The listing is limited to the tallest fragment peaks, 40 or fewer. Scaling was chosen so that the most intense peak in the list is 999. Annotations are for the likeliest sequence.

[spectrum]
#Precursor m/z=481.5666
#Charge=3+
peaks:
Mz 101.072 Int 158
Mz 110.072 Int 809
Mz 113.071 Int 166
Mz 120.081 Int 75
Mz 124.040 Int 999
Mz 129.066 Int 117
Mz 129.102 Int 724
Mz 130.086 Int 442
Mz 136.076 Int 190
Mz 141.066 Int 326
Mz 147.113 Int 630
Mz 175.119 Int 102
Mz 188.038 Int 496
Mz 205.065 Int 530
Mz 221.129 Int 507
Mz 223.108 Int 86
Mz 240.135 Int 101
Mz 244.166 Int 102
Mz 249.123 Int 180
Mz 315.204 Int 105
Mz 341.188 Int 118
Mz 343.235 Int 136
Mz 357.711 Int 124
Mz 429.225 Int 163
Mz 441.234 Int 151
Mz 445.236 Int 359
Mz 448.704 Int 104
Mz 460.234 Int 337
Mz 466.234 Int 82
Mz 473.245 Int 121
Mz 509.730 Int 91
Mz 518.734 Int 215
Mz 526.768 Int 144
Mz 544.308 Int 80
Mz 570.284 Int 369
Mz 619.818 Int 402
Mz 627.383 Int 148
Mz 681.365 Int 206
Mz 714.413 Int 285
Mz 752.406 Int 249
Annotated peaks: 110.072 (imm. H), 129.102 (y1-H2O+), 130.086 (y1-NH3+), 136.076 (imm. Y), 141.066 (b2-CH4SO+), 147.113 (y1+), 205.065 (b2+), 240.135 (b3-CH4SO+), 341.188 (y6++), 343.235 (y3+), 445.236 (y8++), 460.234 (precursor-CH4SO+++), 526.768 (y9++), 544.308 (y5+), 570.284 (y10++), 619.818 (y11++), 681.365 (y6+), 752.406 (y7+)
Sequence: GM[+15.9949]VSYHAHNSPVK [very strong]
Modified residues: oxidation on M2 | Elemental formula: C62H95N19O19S | Monoisotopic mass: 1441.6772 Da | Protein's organism: Homo sapiens | Precursor neutral mass: 1441.678 Da

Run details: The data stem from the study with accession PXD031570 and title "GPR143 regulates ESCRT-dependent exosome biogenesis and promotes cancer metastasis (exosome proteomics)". Taxonomy: Homo sapiens. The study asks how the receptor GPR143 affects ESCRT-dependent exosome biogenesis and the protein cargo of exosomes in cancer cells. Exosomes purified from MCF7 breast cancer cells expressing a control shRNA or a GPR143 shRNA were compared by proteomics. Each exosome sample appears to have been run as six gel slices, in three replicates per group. The measurements were made on Q Exactive.